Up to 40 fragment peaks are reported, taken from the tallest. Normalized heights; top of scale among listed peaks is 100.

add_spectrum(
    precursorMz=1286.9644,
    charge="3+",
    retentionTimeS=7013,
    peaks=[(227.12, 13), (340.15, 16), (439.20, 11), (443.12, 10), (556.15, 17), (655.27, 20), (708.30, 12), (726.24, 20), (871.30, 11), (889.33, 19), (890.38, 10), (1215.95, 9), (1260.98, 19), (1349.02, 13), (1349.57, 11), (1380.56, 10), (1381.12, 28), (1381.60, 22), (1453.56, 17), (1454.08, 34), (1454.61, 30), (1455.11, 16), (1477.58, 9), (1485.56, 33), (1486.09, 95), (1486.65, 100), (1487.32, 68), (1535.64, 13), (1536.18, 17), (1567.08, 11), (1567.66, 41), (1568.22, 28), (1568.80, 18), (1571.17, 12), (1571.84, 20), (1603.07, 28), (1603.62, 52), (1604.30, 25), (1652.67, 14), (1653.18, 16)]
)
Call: DTPELVAYPLPQASSSYM[Oxidation]HGGSPSGSVVM[Oxidation]VSGLHQLK, 60%
Neutral mass: 3857.871 Da
Marked peaks:
b4 443.12
b5 556.15
b6 655.27
b7-H2O 708.30
b7 726.24
b8-H2O 871.30
b8 889.33
b8 iso1 890.38
y27^2 1381.12
a14 1454.61
y29^2 1486.09
y30^2 1567.66
y31^2 1603.07
y32^2 1652.67

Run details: The analysed material came from Mus musculus. Protein digestion was performed with trypsin. Acquired on Orbitrap Fusion Lumos with HCD. Fragment m/z values are accurate only to about 0.5.